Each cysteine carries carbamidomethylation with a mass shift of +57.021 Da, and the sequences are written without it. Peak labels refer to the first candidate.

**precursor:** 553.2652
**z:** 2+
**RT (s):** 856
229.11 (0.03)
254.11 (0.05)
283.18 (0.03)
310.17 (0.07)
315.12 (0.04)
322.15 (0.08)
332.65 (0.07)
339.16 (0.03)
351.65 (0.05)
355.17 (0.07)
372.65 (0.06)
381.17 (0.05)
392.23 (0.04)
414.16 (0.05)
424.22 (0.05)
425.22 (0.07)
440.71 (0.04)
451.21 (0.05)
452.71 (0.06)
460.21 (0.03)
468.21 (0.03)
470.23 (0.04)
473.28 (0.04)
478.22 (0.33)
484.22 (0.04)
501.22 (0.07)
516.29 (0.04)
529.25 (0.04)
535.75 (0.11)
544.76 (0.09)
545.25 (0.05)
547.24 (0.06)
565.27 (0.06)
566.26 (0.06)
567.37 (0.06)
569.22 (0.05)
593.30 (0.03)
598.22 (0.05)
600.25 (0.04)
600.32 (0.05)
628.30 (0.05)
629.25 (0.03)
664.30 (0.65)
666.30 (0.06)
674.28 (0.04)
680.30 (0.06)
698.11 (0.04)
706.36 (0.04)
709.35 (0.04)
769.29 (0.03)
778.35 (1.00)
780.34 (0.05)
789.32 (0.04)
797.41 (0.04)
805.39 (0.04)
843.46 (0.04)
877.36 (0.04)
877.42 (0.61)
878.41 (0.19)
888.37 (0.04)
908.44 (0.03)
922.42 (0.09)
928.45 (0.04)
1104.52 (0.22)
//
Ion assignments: y4 (478.22), y5 +W (664.30), y5 2+ (332.65), y6 +N (778.35), y7 +V (877.42), b5 (628.30), y4-H2O (460.21), y6-NH3 2+ (381.17), b3-H2O (310.17), b4-H2O (424.22), a5 (600.32), precursor-NH3 2+ (544.76)
Interpretation: EVVNWESSR (probable, 95%)
Molecular formula: C47H72N14O17
Theoretical neutral mass: 1104.5200 Da
Share of listed intensity explained: 52%
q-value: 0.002
Residues whose order the peaks leave open: E1-V2, E6-R9

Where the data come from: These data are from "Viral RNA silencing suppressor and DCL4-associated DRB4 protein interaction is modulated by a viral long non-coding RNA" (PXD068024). In terms of species, the sample is from Nicotiana benthamiana. Sample details: material: leaf; treatment: TurboID-EYFP-p14 (bait); extract: streptavidin enrichment of biotinylated proteins; dose: 200 µM biotin; time: 40 h post-infiltration plus 6 h biotin; method: timsTOF Pro 2, DDA. For digestion, trypsin was used.